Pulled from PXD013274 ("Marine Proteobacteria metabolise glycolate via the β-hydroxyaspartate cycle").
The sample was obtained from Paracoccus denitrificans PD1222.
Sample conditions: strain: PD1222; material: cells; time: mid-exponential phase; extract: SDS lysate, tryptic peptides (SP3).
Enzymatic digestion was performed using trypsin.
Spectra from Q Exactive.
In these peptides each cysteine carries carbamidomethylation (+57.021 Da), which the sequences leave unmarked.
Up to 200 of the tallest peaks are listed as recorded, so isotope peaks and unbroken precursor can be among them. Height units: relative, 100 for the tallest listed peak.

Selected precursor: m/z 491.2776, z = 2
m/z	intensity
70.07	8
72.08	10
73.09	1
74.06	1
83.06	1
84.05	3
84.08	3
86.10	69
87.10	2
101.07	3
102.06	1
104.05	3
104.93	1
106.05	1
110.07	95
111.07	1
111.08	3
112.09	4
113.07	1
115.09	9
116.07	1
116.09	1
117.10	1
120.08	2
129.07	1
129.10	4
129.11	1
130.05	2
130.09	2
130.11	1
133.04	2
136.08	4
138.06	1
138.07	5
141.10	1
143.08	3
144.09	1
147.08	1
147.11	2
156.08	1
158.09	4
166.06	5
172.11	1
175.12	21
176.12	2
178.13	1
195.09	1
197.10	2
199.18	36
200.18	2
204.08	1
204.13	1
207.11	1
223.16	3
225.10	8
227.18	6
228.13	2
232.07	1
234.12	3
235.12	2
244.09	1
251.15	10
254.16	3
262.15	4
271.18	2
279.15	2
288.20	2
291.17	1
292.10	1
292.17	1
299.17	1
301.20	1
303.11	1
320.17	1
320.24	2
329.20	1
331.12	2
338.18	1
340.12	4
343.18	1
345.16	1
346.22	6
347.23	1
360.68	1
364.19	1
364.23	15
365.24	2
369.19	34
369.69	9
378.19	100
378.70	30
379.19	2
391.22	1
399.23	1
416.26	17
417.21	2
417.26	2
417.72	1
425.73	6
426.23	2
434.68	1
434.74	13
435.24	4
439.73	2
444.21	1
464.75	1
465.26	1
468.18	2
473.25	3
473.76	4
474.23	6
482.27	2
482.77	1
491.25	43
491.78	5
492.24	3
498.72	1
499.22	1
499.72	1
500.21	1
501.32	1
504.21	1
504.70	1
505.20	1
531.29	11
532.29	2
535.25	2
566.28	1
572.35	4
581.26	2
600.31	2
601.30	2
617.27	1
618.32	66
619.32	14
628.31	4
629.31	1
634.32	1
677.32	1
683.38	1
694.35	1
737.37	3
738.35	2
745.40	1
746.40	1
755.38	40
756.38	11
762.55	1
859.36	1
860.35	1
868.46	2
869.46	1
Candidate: LLHSDQIR
Chance of being right: 99%
Competing matches: none
Molecular formula: C42H72N14O13
Monoisotopic mass: 980.5403 Da
Explained intensity: 78%
Cleavages seen: 7 of 7
Assigned peaks: 378.19 -> y6 2+; 110.07 -> H immonium; 86.10 -> L/I immonium; 618.32 -> y5; 755.38 -> y6; 199.18 -> a2; 369.19 -> y6-H2O 2+; 378.70 -> y6 2+ isotope; 175.12 -> y1; 416.26 -> y3; 364.23 -> b3; 619.32 -> y5 isotope; 434.74 -> y7 2+; 531.29 -> y4; 756.38 -> y6 isotope; 251.15 -> int(LH); 369.69 -> y6-H2O 2+ isotope; 225.10 -> int(HS); 346.22 -> b3-H2O; 425.73 -> y7-H2O 2+; 227.18 -> b2; 340.12 -> int(HSD); 158.09 -> y1-NH3; 435.24 -> y7 2+ isotope; 112.09 -> R-NH3 immonium; 101.07 -> Q immonium; 84.05 -> Q-NH3 immonium; 223.16 -> int(LH-CO); 111.08 -> H immonium isotope; 737.37 -> y6-H2O; 288.20 -> y2; 482.27 -> p-H2O 2+; 200.18 -> a2 isotope; 468.18 -> int(HSDQ); 868.46 -> y7; 87.10 -> L/I immonium isotope; 176.12 -> y1 isotope; 532.29 -> y4 isotope; 600.31 -> y5-H2O; 738.35 -> y6-NH3; 197.10 -> int(HS-CO); 426.23 -> y7-H2O 2+ isotope; 331.12 -> int(SDQ); 271.18 -> y2-NH3; 365.24 -> b3 isotope; 601.30 -> y5-NH3; 417.26 -> y3 isotope; 379.19 -> y6 2+ 2nd isotope; 399.23 -> y3-NH3; 694.35 -> b6; 869.46 -> y7 isotope; 482.77 -> p-H2O 2+ isotope; 347.23 -> b3-H2O isotope; 444.21 -> int(SDQI); 677.32 -> b6-NH3; 338.18 -> int(LHS); 244.09 -> int(DQ); 320.17 -> int(LHS-H2O)